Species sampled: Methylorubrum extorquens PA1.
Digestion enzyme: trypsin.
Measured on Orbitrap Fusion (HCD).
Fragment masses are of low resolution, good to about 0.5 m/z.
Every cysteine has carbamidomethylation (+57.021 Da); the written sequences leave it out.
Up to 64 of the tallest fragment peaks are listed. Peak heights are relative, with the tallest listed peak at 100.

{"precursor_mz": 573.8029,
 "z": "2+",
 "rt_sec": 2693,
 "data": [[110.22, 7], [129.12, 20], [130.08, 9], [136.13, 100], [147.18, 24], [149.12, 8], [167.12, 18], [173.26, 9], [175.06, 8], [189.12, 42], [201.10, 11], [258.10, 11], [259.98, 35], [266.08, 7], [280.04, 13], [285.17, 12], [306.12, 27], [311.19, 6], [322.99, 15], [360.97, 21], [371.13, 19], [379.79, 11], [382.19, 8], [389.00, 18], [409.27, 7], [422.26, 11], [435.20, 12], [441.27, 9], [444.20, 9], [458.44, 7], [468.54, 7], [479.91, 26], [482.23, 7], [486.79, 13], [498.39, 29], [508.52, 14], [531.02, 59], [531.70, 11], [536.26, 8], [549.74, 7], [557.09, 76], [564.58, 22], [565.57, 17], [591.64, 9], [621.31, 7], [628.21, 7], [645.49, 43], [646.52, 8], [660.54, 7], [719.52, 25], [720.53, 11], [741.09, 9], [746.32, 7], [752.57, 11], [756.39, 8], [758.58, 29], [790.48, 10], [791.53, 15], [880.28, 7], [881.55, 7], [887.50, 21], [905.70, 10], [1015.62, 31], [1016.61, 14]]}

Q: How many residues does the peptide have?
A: 10 residues.

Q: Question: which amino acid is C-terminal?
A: K (lysine).

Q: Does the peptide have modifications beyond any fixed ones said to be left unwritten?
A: Nope.

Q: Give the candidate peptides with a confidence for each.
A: MGAEIFHTLK (very strong, 99%)

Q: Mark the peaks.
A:
147.18 → y1
498.39 → y4
645.49 → y5
758.58 → y6
379.79 → y6^2+
479.91 → y8^2+
1015.62 → y9
508.52 → y9^2+
189.12 → b2
389.00 → b4
129.12 → y1-18
371.13 → b4-18
621.31 → a6
259.98 → b3 or y2
444.20 → y7^2+ or b8^2+
887.50 → y7 or b8
110.22 → immonium H
646.52 → y5 isotope
1016.61 → y9 isotope

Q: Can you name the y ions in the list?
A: y1, y4, y5, y6, y8 and y9.

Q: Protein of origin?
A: Enolase (eno, A9W6G9), residues 181 to 190.

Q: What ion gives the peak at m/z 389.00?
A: The ion observed at m/z 389.00 is b4. It represents the first 4 residues (MGAE), charge 1+.

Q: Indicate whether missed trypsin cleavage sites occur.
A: Zero missed sites.